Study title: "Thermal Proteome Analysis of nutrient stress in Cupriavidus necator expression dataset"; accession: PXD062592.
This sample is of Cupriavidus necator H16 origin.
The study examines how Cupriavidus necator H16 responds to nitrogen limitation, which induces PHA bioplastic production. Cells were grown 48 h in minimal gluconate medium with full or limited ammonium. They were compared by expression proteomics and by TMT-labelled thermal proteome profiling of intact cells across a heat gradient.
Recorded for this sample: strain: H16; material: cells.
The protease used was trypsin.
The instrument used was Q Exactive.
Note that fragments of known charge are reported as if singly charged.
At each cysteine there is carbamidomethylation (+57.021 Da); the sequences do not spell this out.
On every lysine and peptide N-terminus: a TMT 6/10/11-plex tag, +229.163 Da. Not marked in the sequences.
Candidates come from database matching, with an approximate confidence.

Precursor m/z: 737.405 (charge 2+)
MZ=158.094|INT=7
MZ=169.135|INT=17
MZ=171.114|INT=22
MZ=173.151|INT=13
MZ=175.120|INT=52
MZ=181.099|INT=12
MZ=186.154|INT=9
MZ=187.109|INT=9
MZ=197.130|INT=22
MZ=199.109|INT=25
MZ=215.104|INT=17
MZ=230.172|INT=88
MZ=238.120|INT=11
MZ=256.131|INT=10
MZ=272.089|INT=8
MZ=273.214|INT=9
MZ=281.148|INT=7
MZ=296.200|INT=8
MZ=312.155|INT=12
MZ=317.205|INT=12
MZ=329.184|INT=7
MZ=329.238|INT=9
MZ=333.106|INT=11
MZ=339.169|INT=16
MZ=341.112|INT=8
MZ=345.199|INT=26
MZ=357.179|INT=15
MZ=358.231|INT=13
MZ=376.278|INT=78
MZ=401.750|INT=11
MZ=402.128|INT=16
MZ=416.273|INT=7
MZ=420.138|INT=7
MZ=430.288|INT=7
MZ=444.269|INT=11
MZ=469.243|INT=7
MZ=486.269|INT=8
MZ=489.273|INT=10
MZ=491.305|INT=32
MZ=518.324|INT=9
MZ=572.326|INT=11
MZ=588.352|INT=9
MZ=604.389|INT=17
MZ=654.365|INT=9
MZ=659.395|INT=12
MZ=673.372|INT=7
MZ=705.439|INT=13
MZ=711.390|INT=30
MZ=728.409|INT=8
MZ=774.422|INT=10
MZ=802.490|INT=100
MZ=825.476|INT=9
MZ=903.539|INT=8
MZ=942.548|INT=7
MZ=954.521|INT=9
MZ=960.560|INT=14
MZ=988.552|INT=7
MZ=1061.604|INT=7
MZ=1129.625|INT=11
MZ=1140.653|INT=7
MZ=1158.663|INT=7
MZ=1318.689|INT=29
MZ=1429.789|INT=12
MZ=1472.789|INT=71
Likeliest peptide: DVQTTITPVDR [0.90]
PTMs: only the fixed ones
Intensity explained: 26%
Bonds covered: 7 of 10
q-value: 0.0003
Protein match: Outer membrane protein assembly factor BamA (bamA, Q0KA24)
Protein positions: 188-198
Species: Cupriavidus necator
Neutral mass: 1472.795 Da
Peptide ends: one end was not made by the enzyme
What each peak is: y1-NH3+ = 158.09, y1+ = 175.12, cleaved tag = 230.17, a1+ = 317.21, b1+ = 345.20, a2+ = 416.27, b2+ = 444.27, y4-NH3+ = 469.24, y4+ = 486.27, b3+ = 572.33, b4+ = 673.37, p-H2O++ = 728.41, b5+ = 774.42, a7+ = 960.56, b7+ = 988.55, y10+ = 1129.63